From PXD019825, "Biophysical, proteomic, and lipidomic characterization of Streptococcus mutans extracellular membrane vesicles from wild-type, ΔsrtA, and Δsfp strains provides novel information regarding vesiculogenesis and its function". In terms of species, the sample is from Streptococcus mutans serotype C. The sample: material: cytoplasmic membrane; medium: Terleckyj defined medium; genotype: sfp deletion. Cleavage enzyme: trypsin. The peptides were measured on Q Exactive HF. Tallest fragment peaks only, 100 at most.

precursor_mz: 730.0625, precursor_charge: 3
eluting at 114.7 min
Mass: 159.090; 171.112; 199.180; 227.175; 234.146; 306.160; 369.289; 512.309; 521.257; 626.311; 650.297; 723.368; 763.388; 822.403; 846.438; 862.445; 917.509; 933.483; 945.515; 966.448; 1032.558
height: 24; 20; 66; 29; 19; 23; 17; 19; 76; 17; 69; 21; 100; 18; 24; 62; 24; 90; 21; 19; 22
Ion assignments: 234.146 is y2 +SK, 521.257 is y5 +GTE, 650.297 is y6 +E, 763.388 is y7 +L, 862.445 is y8 +V, 933.483 is y9 +A, 1032.558 is y10 +V, 227.175 is b2 +II, 512.309 is b5 +GID, 199.180 is a2, 171.112 is IG internal
Likeliest peptide: IIGIDLGTTNSAVAVLEGTESK
Confidence: high, 90%
PTMs: none
Calculated mass: 2187.1634 Da
Precursor mass error: +1.0 ppm
Intensity explained: 73%
Source protein: Chaperone protein DnaK (dnaK, O06942)
Residues: 4-25
Measured neutral mass: 2187.166 Da